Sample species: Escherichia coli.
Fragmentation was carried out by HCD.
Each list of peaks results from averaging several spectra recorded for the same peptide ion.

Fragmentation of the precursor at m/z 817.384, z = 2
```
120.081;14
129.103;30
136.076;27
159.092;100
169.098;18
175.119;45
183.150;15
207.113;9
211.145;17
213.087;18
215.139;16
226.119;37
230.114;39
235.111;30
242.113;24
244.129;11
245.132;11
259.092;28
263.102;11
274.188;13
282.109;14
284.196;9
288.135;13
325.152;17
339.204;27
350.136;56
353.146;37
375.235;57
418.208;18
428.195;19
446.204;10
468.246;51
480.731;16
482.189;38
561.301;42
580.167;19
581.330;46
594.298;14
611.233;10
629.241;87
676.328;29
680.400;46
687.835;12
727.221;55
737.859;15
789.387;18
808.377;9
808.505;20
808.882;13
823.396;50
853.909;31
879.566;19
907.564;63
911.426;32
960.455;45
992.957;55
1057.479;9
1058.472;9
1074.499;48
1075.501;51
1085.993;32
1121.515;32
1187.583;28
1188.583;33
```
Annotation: 175.119 (y1) | 375.235 (y3) | 561.301 (y5) | 676.328 (y6) | 823.396 (y7) | 960.455 (y8) | 480.731 (y8(2+)) | 446.204 (b4) | 1057.479 (y9-H2O) | 242.113 (b3-H2O) | 428.195 (b4-H2O) | 418.208 (a4) | 808.377 (p-H2O(2+)) | 120.081 (imm. F) | 159.092 (imm. W) | 808.882 (p-H2O(2+)+i) | 1058.472 (y9-H2O+i)
Proposed peptide: ASTWLN[+0.9840]HFDADSLR (confidence 99%)
Molecular formula: C72H104N20O24
Theoretical neutral mass: 1632.7532 Da
Explained intensity: 27%
Bond coverage: 7 of 13
From protein: Methionine--tRNA ligase (metG, P00959)
Protein positions: 344-357